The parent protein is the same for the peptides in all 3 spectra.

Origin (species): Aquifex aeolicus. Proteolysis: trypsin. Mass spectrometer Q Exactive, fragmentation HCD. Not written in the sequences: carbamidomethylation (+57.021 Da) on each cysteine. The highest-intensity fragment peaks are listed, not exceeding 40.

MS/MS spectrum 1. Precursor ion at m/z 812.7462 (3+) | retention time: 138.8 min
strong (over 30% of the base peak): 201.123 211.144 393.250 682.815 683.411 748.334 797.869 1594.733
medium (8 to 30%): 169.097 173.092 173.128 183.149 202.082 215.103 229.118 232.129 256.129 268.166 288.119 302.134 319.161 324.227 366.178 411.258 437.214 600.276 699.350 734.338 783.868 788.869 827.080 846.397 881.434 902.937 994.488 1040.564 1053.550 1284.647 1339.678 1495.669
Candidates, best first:
* DIHAYVIGGHGDEMVPLISISNV	99%
Ion assignments:
y2	232.129
y3	319.161
b2	229.118
b3	366.178
b4	437.214
b5	600.276
b6	699.350
b13 2+	682.815
b14	1495.669
b14 2+	748.334
b15	1594.733
b15 2+	797.869
b16 2+	846.397
b17 2+	902.937
y2-NH3	215.103
y3-NH3	302.134
b15-H2O 2+	788.869
a2	201.123
PL-CO internal	183.149
SN internal	202.082
PL internal	211.144
PLI internal	324.227
PLIS internal	411.258

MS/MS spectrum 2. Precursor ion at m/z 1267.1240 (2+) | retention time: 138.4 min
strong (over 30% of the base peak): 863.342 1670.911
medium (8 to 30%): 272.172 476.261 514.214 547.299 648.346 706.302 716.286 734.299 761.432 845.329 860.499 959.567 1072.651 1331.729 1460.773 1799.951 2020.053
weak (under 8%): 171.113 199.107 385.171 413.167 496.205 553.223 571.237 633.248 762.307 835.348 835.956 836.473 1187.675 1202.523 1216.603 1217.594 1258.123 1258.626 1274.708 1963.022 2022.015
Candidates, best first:
* TPEGEGYEPLEGSDIVVITAGFPR	99%
Ion assignments:
y2	272.172
y4	476.261
y5	547.299
y6	648.346
y7	761.432
y8	860.499
y9	959.567
y10	1072.651
y11	1187.675
y12	1274.708
y13	1331.729
y14	1460.773
y16	1670.911
y16 2+	835.956
y17	1799.951
y18	1963.022
y19	2020.053
y23 2+	1216.603
b2	199.107
b4	385.171
b5	514.214
b6	571.237
b7	734.299
b8	863.342
b11	1202.523
b5-H2O	496.205
b6-H2O	553.223
b7-H2O	716.286
b8-H2O	845.329
a2	171.113
a7	706.302
a8	835.348
precursor-H2O 2+	1258.123
PEGE internal	413.167
PEGEGY internal	633.248
precursor-H2O 2+ M+1	1258.626

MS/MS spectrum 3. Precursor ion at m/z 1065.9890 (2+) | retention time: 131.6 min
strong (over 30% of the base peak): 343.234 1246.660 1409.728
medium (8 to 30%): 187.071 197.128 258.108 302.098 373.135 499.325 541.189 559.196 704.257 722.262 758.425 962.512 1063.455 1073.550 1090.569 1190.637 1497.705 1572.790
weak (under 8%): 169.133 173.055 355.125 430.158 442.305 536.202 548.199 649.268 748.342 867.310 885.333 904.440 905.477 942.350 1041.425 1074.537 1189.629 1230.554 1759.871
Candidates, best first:
* DGEAGEYYGVQGFCVGVPVK	99%
Ion assignments:
y3	343.234
y4	442.305
y5	499.325
y7	758.425
y9	962.512
y10	1090.569
y11	1189.629
y12	1246.660
y13	1409.728
y14	1572.790
b2	173.055
b3	302.098
b4	373.135
b5	430.158
b6	559.196
b7	722.262
b8	885.333
b9	942.350
b10	1041.425
y10-NH3	1073.550
b4-H2O	355.125
b6-H2O	541.189
b7-H2O	704.257
b8-H2O	867.310
VP-CO internal	169.133
GE internal	187.071
VP internal	197.128
GEA internal	258.108
y11 M+1	1190.637

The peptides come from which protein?
Malate dehydrogenase 1 (mdh1, O67655).

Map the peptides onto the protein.
TPEGEGYEPLEGSDIVVITAGFPR (74-97), DIHAYVIGGHGDEMVPLISISNV (181-203), DGEAGEYYGVQGFCVGVPVK (269-288).

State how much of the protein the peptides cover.
Residues covered: 67; residues in the protein: 335; coverage: 20%.